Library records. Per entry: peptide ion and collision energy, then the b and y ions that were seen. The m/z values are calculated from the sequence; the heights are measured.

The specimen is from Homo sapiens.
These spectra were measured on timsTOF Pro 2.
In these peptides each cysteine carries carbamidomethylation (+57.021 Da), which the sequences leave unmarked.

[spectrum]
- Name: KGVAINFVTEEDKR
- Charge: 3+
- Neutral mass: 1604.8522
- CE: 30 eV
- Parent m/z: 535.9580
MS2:
> 777.374 100 [y6+],
> 303.214 81 [y2+],
> 356.229 44 [b4+],
> 530.295 43 [b10++],
> 418.241 31 [y3+],
> 292.182 30 [b6++],
> 739.386 29 [y13++],
> 876.442 28 [y7+],
> 469.313 26 [b5+],
> 676.326 22 [y5+],
> 583.356 18 [b6+]

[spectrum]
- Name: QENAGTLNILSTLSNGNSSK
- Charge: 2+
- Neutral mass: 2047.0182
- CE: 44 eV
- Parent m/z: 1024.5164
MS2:
> 1107.564 100 [y11+],
> 806.400 94 [y8+],
> 606.284 86 [y6+],
> 693.316 72 [y7+],
> 1141.585 68 [b11+]

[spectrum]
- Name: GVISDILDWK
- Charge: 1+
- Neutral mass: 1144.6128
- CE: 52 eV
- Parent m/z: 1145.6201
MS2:
> 333.192 100 [y2+],
> 789.414 79 [y6+],
> 999.515 70 [b9+],
> 674.387 62 [y5+],
> 561.303 58 [y4+],
> 448.219 58 [y3+],
> 472.240 55 [b5+],
> 698.408 54 [b7+],
> 876.446 52 [y7+],
> 585.324 47 [b6+],
> 357.213 37 [b4+],
> 1088.599 29 [y9+],
> 813.435 26 [b8+],
> 989.530 19 [y8+]

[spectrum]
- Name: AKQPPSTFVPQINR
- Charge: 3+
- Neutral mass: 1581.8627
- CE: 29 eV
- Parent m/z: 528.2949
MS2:
> 627.357 100 [y5+],
> 726.426 56 [y6+],
> 628.343 37 [y11++],
> 314.182 36 [y5++],
> 402.246 32 [y3+],
> 857.452 26 [b8+],
> 609.336 23 [b6+],
> 692.373 21 [y12++],
> 527.290 21 [b10++],
> 530.305 20 [y4+],
> 710.383 18 [b7+],
> 591.319 12 [b11++],
> 956.520 2 [b9+]

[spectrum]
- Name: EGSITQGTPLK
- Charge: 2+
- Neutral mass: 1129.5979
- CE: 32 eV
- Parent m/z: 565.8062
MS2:
> 744.425 100 [y7+],
> 274.103 60 [b3+],
> 357.250 58 [y3+],
> 643.377 54 [y6+],
> 515.319 46 [y5+],
> 774.363 42 [b8+],
> 260.197 40 [y2+],
> 673.315 40 [b7+],
> 616.294 34 [b6+],
> 1001.563 33 [y10+],
> 458.297 33 [y4+],
> 387.187 33 [b4+],
> 944.541 26 [y9+],
> 857.509 14 [y8+],
> 871.416 11 [b9+]

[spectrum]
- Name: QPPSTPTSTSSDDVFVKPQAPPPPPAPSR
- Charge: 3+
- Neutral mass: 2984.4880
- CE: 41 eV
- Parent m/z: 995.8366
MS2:
> 721.399 100 [y7+],
> 670.378 81 [y13++],
> 818.452 77 [y8+],
> 1211.653 75 [y12+],
> 984.463 62 [b10+],
> 1045.039 58 [y20++],
> 915.505 34 [y9+]

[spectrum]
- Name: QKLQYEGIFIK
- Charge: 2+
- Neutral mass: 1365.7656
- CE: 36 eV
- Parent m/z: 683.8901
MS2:
> 869.477 100 [y7+],
> 407.265 77 [y3+],
> 370.245 68 [b3+],
> 577.371 62 [y5+],
> 498.303 61 [b4+],
> 997.535 53 [y8+],
> 260.197 50 [y2+],
> 1110.619 45 [y9+],
> 520.349 43 [y4+],
> 706.413 43 [y6+],
> 790.409 29 [b6+],
> 960.515 23 [b8+],
> 1107.583 23 [b9+]

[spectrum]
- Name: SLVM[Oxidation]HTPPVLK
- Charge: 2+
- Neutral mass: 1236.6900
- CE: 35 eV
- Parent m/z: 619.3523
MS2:
> 553.371 100 [y5+],
> 685.334 92 [b6+],
> 654.419 86 [y6+],
> 791.477 85 [y7+],
> 447.227 72 [b4+],
> 978.508 70 [b9+],
> 938.513 62 [y8+]

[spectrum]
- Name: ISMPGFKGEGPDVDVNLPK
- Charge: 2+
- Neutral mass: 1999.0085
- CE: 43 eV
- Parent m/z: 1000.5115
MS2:
> 1004.487 100 [b10+],
> 486.238 94 [b5+],
> 1367.717 88 [y13+],
> 818.423 65 [b8+],
> 1216.567 61 [b12+],
> 761.401 58 [b7+],
> 784.456 58 [y7+],
> 570.361 55 [y5+]

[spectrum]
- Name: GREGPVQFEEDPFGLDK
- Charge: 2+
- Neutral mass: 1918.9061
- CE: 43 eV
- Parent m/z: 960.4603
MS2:
> 375.224 100 [y3+],
> 676.366 62 [y6+],
> 343.172 55 [b3+],
> 596.315 49 [b6+],
> 1244.554 32 [b11+]

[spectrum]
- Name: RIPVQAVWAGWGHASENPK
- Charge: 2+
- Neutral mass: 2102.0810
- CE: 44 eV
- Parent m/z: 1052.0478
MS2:
> 466.314 100 [b4+],
> 645.320 82 [y6+],
> 574.283 64 [y5+],
> 764.478 56 [b7+],
> 665.409 55 [b6+],
> 839.401 45 [y8+],
> 1339.618 30 [y12+],
> 1078.616 26 [b10+]

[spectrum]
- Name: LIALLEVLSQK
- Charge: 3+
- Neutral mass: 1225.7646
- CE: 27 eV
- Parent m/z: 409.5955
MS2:
> 362.203 100 [y3+],
> 475.287 88 [y4+],
> 816.483 81 [y7+],
> 411.297 77 [b4+],
> 227.175 76 [b2+],
> 524.381 70 [b5+],
> 298.213 63 [b3+],
> 574.356 55 [y5+],
> 703.398 34 [y6+]